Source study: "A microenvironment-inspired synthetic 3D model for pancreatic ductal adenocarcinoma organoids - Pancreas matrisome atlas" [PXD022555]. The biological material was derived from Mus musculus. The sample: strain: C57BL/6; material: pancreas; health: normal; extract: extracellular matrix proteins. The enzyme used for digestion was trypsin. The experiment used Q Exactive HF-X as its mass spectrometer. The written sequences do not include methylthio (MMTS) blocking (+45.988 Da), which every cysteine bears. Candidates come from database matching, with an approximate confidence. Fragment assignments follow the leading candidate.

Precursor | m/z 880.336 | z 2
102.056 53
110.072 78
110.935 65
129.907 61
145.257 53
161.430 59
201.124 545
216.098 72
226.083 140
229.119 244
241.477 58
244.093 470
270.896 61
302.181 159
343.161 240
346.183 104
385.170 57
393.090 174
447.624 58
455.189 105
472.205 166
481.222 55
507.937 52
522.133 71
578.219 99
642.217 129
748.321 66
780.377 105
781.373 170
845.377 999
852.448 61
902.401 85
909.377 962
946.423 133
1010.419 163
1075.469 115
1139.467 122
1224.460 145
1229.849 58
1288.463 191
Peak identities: 346.183: y3; 642.217: y5; 909.377: y8; 455.189: y8^2+; 1010.419: y9; 1139.467: y10; 1288.463: y11; 229.119: b2; 343.161: b3; 472.205: b4; 578.219: y5-CH4SO; 748.321: y7-CH4SO; 845.377: y8-CH4SO; 946.423: y9-CH4SO; 1075.469: y10-CH4SO; 1224.460: y11-CH4SO; 201.124: a2; 216.098: internal NE-CO; 226.083: internal NE-H2O; 244.093: internal NE; 385.170: internal ETPG; 393.090: internal NEC; 522.133: internal NECE; 102.056: Imm-E
Proposed peptides: {"DINECETPGICM(+15.99)NGR": 0.99}
Modified residues: oxidation on M12
Molecular formula: C66H110N20O26S5
Theoretical neutral mass: 1758.6504 Da
Share of listed intensity explained: 82%
Bonds covered: 8 of 14
Protein: Fibrillin-1 (Fbn1, Q61554)
Species: Mus musculus
Measured neutral mass: 1758.657 Da
Residues the ladder does not order: D1-I2, P8-I10, C11-M12, N13-R15